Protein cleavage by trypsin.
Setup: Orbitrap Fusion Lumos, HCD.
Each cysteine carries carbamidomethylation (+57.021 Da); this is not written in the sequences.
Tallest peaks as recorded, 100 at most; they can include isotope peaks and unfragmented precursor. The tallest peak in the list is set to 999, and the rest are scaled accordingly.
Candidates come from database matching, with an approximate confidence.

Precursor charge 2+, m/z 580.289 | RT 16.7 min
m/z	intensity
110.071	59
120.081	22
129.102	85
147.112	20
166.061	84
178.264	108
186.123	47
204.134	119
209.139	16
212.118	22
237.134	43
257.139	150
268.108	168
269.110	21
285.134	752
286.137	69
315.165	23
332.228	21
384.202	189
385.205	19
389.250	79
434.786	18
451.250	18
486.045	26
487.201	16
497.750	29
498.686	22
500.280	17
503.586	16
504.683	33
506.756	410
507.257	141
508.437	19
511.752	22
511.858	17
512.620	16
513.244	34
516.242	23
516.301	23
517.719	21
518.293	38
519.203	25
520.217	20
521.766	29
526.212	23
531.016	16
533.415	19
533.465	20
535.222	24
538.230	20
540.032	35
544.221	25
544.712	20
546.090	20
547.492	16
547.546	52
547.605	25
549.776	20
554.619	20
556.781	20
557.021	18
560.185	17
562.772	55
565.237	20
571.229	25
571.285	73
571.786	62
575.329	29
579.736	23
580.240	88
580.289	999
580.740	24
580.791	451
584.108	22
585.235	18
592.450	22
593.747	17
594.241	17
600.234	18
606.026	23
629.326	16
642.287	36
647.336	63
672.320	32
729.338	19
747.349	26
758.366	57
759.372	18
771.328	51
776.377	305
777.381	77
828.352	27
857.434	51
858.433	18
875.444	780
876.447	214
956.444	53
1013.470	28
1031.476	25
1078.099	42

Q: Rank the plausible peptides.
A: FHVEEEGKGK
ID confidence: 99%

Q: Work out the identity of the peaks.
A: 110.071 [Imm-H] | 120.081 [Imm-F] | 129.102 [y1-H2O] | 147.112 [y1] | 186.123 [y2-H2O] | 204.134 [y2] | 209.139 [internal HV-CO] | 237.134 [internal HV] | 257.139 [a2] | 285.134 [b2] | 286.137 [b2 iso1] | 315.165 [y6-H2O²⁺] | 332.228 [y3] | 384.202 [b3] | 385.205 [b3 iso1] | 389.250 [y4] | 487.201 [internal VEEE] | 497.750 [y9-H2O²⁺] | 500.280 [y5-H2O] | 506.756 [y9²⁺] | 507.257 [y9²⁺ iso1] | 513.244 [b4] | 518.293 [y5] | 571.285 [precursor-H2O²⁺] | 571.786 [precursor-H2O²⁺ iso1] | 580.289 [precursor²⁺] | 580.791 [precursor²⁺ iso1] | 629.326 [y6-H2O] | 642.287 [b5] | 647.336 [y6] | 758.366 [y7-H2O] | 759.372 [y7-H2O iso1] | 771.328 [b6] | 776.377 [y7] | 777.381 [y7 iso1] | 828.352 [b7] | 857.434 [y8-H2O] | 858.433 [y8-H2O iso1] | 875.444 [y8] | 876.447 [y8 iso1] | 956.444 [b8] | 1013.470 [b9]